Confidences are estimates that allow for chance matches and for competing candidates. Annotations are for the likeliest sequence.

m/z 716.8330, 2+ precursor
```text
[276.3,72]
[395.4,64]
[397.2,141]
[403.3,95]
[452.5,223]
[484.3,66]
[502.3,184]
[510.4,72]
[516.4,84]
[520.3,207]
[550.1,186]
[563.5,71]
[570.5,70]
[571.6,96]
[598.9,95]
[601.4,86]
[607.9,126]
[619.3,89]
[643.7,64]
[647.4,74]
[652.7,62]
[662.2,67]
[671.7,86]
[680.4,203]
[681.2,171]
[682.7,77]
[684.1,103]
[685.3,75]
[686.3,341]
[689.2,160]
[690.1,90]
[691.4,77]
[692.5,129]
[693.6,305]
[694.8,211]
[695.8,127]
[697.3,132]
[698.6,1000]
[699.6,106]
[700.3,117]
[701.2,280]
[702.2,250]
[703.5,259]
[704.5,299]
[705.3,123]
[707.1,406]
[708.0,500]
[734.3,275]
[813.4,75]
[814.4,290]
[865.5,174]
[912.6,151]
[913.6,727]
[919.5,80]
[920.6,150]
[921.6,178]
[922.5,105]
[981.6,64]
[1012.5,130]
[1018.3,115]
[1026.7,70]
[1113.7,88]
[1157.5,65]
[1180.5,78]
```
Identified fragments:
403.3  y3
516.4  y4
647.4  y5
734.3  y6
865.5  y7
1012.5  y8 or b8-H2O
708.0  prec-H2O++
Best match: EYQFMSMLYSK(+6.02) 90%
PTMs: a heavy SILAC label on K11
Formula: C59[13C]6H95N13O19S2
Monoisotopic mass: 1431.6510 Da
Matched intensity: 12%
Backbone bonds with an ion: 5 of 10
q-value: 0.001
Residues the ladder does not order: E1-F4, Y9-K11

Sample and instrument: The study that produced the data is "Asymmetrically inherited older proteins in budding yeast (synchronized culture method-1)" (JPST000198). The sample analysed here came from Saccharomyces cerevisiae. Sample details: material: daughter cells; treatment: alpha-factor synchronization; time: one cell cycle after G1 release; fraction: fraction 10. enzyme=trypsin. MS instrument: LTQ Orbitrap. MS2 resolution: low (0.5 m/z tolerance).